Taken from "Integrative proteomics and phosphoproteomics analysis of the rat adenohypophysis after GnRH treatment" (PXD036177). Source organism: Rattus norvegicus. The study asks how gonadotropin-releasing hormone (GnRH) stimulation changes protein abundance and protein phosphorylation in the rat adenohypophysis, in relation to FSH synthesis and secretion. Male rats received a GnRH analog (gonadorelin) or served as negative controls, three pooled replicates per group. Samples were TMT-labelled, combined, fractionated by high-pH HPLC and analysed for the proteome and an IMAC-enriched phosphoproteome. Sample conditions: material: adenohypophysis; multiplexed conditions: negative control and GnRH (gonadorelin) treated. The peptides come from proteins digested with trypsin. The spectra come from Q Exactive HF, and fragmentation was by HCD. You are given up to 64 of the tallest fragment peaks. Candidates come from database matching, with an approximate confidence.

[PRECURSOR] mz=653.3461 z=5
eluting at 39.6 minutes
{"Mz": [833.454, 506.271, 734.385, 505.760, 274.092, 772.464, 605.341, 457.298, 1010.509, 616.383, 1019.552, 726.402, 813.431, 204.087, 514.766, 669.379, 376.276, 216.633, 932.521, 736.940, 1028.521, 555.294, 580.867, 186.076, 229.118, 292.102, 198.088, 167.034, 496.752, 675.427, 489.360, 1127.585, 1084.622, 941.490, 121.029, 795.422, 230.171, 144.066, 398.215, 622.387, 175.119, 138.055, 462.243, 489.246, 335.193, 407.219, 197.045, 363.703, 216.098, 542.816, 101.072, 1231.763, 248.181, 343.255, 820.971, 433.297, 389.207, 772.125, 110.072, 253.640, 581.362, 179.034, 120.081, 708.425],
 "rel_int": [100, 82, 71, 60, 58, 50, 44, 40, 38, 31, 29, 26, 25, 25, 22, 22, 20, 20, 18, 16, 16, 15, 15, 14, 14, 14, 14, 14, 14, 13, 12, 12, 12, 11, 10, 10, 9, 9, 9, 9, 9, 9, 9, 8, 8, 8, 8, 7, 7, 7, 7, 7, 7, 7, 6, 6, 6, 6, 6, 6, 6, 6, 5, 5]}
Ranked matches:
- [+229.1629]-K[+229.1629]FQQGIAPS[+947.3230]GPAGELK[+229.1629]: 90%
Modified residues: a TMT 6/10/11-plex tag on the N-terminus, a TMT 6/10/11-plex tag on K1, O-linked sugar of composition HexNAc1Hex1NeuAc2 on S9 and a TMT 6/10/11-plex tag on K16
Elemental formula: C133[13C]12H235N26[15N]3O54
Mass error: +2.9 ppm
Intensity explained: 29%
Bond coverage: 7 of 15
Organism: Rattus norvegicus
Observed mass: 3261.694 Da
Order not shown by the fragments: K1-I6, P8-S9, P11-A12, G13-E14
Peaks accounted for: Q immonium 101.072 | F immonium 120.081 | oxonium HexNAc fragment 138.055 | oxonium HexNAc fragment 144.066 | oxonium HexNAc-H2O 186.076 | oxonium HexNAc 204.087 | tag ion 230.171 | oxonium NeuAc-H2O 274.092 | oxonium NeuAc 292.102 | y1 376.276 | y2 489.360 | y9^2 542.816 | b6^2 580.867 | b7^2 616.383 | y4 675.427 | b9^2 708.425 | b10^2 736.940 | Y0^3 772.464 | b12^2 820.971 | y9 1084.622 | b7 1231.763